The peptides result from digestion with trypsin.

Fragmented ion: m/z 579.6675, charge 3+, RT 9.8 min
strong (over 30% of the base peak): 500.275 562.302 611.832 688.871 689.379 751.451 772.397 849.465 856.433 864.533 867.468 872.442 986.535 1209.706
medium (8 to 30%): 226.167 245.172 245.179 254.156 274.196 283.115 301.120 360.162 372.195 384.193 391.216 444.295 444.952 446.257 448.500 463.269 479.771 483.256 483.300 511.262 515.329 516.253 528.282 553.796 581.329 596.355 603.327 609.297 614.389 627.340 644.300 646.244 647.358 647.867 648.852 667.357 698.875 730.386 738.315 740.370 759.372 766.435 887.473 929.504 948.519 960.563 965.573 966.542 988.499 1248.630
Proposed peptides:
#1 KEGNVPFTLHVATVPK (0.90)
Modified residues: none; Calculated monoisotopic mass: 1735.9621 Da; Intensity explained: 46%; Bond coverage: 7 of 15; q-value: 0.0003; Neutral mass: 1735.981 Da; Residues whose order the peaks leave open: K1-V5, P6-F7, T13-K16
Explained peaks: 689.379 b13-NH3 2+, 688.871 b13-H2O 2+, 986.535 b9, 562.302 b10 2+, 864.533 y8, 856.433 b8-NH3, 611.832 b11 2+, 1209.706 y11, 772.397 b7, 751.451 y7, 528.282 b5, 614.389 y6, 596.355 y11-H2O 2+, 515.329 y5, 965.573 y9, 483.300 y9 2+, 553.796 b10-NH3 2+, 511.262 b5-NH3, 603.327 b11-NH3 2+, 647.358 b12 2+